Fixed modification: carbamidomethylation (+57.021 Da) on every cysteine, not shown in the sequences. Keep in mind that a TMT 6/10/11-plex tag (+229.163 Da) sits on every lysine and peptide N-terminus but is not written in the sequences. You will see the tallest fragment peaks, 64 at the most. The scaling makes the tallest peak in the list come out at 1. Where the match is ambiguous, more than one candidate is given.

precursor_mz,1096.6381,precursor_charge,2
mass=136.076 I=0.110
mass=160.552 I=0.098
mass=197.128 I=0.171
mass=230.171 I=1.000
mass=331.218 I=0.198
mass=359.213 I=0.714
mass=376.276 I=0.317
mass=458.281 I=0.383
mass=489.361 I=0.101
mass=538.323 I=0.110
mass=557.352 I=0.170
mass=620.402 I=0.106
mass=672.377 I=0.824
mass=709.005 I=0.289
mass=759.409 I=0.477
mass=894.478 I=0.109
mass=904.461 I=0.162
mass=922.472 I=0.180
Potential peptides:
1. EVVDSYLPVILDMIK	near certain
Calculated monoisotopic mass: 2191.2580 Da; Share of listed intensity explained: 93%; Bond coverage: 9 of 14; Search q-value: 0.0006; From protein: Prosaposin (Psap, Q61207); Organism: Mus musculus; Observed mass: 2191.262 Da
Peak labels: 376.276 = y1, 489.361 = y2, 620.402 = y3, 359.213 = b1, 458.281 = b2, 557.352 = b3, 672.377 = b4, 759.409 = b5, 922.472 = b6, 904.461 = b6-18, 331.218 = a1, 894.478 = a6, 197.128 = PV internal, 538.323 = PVILD internal, 136.076 = immonium Y, 230.171 = intact tag

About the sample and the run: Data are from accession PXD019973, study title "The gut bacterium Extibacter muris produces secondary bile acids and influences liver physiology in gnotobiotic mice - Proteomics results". Sample origin: Mus musculus. Recorded for this sample: material: liver. Digestion was done with trypsin. Note that the instrument was Q Exactive HF.